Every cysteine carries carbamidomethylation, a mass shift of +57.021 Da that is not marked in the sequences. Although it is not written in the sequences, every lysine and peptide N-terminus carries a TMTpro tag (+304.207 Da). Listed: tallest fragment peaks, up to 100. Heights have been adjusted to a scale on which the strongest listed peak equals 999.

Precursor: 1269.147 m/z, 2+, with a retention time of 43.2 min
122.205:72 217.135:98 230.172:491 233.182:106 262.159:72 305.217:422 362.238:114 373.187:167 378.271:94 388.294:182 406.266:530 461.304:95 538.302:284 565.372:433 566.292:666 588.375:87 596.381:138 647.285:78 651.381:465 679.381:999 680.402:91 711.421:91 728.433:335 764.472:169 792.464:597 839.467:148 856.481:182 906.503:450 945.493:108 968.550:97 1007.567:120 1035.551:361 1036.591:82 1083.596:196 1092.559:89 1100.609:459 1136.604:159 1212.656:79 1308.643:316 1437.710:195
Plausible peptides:
* TCLLNETGDEPFQYKN, 99%
Modified residues: only the fixed ones; Monoisotopic mass: 2536.2765 Da; Explained intensity: 77%; Bond coverage: 12 of 15; Measured neutral mass: 2536.279 Da
Fragment annotation: 565.37 -> y2; 728.43 -> y3; 856.48 -> y4; 1100.61 -> y6; 406.27 -> b1; 566.29 -> b2; 679.38 -> b3; 792.46 -> b4; 906.50 -> b5; 1035.55 -> b6; 1136.60 -> b7; 1308.64 -> b9; 1437.71 -> b10; 839.47 -> y4-NH3; 1083.60 -> y6-NH3; 378.27 -> a1; 538.30 -> a2; 651.38 -> a3; 764.47 -> a4; 373.19 -> internal PFQ; 305.22 -> tag ion

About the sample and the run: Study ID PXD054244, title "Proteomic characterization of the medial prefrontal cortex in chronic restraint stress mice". The material is from Mus musculus. The sample: material: medial prefrontal cortex. Protease for the digest: trypsin. Run on Orbitrap Fusion Lumos.